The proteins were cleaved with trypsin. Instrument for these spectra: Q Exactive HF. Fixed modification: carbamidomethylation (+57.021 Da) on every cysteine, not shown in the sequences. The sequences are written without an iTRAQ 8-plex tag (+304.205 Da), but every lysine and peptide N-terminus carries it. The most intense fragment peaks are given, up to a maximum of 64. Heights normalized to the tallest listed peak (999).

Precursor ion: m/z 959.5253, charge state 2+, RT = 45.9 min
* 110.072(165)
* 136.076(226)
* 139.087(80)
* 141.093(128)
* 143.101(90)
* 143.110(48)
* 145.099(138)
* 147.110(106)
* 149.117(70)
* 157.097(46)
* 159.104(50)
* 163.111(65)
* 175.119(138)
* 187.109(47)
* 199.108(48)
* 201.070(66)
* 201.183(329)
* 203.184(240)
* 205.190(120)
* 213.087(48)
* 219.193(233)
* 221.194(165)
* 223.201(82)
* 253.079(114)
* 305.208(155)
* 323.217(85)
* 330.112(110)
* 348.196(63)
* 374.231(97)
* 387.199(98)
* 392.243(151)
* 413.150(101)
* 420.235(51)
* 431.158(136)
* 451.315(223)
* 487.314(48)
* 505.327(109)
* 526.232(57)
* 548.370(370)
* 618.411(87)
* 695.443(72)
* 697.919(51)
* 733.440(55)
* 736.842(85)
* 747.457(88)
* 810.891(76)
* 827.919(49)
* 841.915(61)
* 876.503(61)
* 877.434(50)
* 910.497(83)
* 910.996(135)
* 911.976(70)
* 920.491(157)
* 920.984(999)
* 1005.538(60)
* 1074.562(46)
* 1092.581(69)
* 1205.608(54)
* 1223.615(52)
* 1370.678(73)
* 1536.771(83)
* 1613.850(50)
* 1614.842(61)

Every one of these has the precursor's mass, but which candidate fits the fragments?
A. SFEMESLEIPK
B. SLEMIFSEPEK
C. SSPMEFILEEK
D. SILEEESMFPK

Chosen: D (SILEEESMFPK).

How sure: firm
Fragment annotation: b_1 (392.243); y_1 (451.315); b_2-H2O (487.314); b_2 (505.327); y_2 (548.370); b_3 (618.411); y_3 (695.443); b_4 (747.457); b_5 (876.503); b_6 (1005.538); b_7-H2O (1074.562); b_7 (1092.581); b_8-H2O (1205.608); b_8 (1223.615); b_9 (1370.678)